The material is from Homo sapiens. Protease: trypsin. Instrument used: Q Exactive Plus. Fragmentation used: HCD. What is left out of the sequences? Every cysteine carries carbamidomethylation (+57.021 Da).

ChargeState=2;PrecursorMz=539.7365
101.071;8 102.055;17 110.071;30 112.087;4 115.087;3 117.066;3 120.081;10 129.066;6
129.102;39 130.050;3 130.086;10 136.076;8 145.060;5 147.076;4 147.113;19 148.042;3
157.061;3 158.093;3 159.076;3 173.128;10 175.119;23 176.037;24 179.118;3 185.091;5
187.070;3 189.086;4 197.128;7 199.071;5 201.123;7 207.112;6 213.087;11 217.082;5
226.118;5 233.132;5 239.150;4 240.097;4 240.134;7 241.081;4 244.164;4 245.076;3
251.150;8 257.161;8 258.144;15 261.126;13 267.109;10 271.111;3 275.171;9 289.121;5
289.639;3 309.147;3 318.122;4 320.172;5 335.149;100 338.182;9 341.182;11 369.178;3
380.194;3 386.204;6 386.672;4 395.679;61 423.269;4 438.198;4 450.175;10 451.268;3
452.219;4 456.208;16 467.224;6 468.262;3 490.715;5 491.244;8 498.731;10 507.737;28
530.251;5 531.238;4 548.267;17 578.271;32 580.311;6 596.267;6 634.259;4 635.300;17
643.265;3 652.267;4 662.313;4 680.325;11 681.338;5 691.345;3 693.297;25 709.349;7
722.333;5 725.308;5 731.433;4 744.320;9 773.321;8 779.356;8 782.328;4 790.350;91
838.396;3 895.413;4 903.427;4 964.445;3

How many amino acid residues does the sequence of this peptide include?
8 residues long.

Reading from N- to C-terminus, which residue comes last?
It is arginine (R).

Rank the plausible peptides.
[+27.9949]-M[+15.9949]LPDKDCR
Reliability: fairly high, 90%
Runners-up: none

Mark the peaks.
335.149	y2
790.350	y6
395.679	y6++
578.271	y4
507.737	p-CH4SO++
693.297	y5
176.037	b1
175.119	y1
456.208	int. PDKD
261.126	a2
680.325	b6-CH4SO
213.087	int. PD
341.182	int. PDK
450.175	y3
744.320	b6
773.321	y6-NH3
289.121	b2
185.091	int. PD-CO
452.219	y7++
386.672	y6-H2O++
903.427	y7
318.122	y2-NH3
112.087	imm. R-NH3
271.111	b2-H2O
158.093	y1-NH3
148.042	a1
289.639	y4++

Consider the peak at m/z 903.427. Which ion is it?
For m/z 903.427, the assignment is y7: the last 7 residues (LPDKDCR), charge 1+.

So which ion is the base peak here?
It is y2 at m/z 335.149: the last 2 residues (CR), charge 1+.